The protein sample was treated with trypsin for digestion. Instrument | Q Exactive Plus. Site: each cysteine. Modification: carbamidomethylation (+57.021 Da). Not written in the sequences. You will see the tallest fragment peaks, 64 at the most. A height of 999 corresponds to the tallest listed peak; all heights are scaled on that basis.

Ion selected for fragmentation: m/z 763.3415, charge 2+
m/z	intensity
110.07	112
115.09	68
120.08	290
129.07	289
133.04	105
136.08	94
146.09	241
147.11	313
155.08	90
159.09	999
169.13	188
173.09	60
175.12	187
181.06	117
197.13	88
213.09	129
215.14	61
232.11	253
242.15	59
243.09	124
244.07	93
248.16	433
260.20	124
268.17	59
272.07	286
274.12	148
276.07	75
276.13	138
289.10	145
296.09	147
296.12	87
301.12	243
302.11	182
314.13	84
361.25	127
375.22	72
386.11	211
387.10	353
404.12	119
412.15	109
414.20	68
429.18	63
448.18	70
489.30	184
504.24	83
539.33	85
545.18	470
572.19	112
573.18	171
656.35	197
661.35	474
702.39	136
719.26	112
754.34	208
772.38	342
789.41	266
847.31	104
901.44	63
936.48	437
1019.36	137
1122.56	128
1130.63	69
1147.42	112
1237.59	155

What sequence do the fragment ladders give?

Given a precursor m/z of 763.3415 and a charge of 2+, the neutral mass equals 1524.668 Da.

y series, C-terminal end first, starting from the mass of water plus a proton (19.018):
y1 147.11: +128.09 = K
y2 248.16: +101.05 = T
y3 361.25: +113.09 = L/I
y4 489.30: +128.05 = Q
y6 661.35: +172.05 = a gap that may be D + G (this step gives no order)
y7 789.41: +128.06 = Q
y8 936.48: +147.07 = F
y9 1122.56: +186.08 = W
y10 1237.59: +115.03 = D
The gap from the last y ion to the whole peptide (MH+) is 288.09, which corresponds to a gap that may be C(+57.02) + Q (this step gives no order)

From the N-terminus, the b series, with one proton (1.007) as its origin:
b2 289.10: +288.09 = a gap that may be C(+57.02) + Q (this step gives no order)
b3 404.12: +115.02 = D

What the steps support is {288.09}DWFQ{172.05}QLTK; they leave the rest open. L = Leu or Ile.

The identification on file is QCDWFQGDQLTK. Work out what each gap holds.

288.09 Da is QC[Carbamidomethyl], whose residues add up to 288.089.
172.05 Da is GD, whose residues add up to 172.048.
The whole peptide comes to 1524.667 Da, against 1524.668 measured.

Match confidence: very strong
Matched peaks: y1 = 147.11, y2 = 248.16, y3 = 361.25, y4 = 489.30, y6 = 661.35, y7 = 789.41, y8 = 936.48, y9 = 1122.56, y10 = 1237.59, b2 = 289.10, b3 = 404.12, y7-NH3 = 772.38, b2-NH3 = 272.07, b3-H2O = 386.11, b3-NH3 = 387.10, b4-H2O = 572.19, b4-NH3 = 573.18, b5-H2O = 719.26, b6-H2O = 847.31, b8-H2O = 1019.36, b9-H2O = 1147.42, precursor-H2O++ = 754.34, int LT-H2O = 197.13, int LT = 215.14, int QL = 242.15, int DW-CO = 274.12, int CD = 276.07, int FQ = 276.13, int QGD = 301.12, int DW = 302.11, int GDQL = 414.20, int QGDQ = 429.18, int FQGD = 448.18, F immonium = 120.08, C(cam) immonium = 133.04, W immonium = 159.09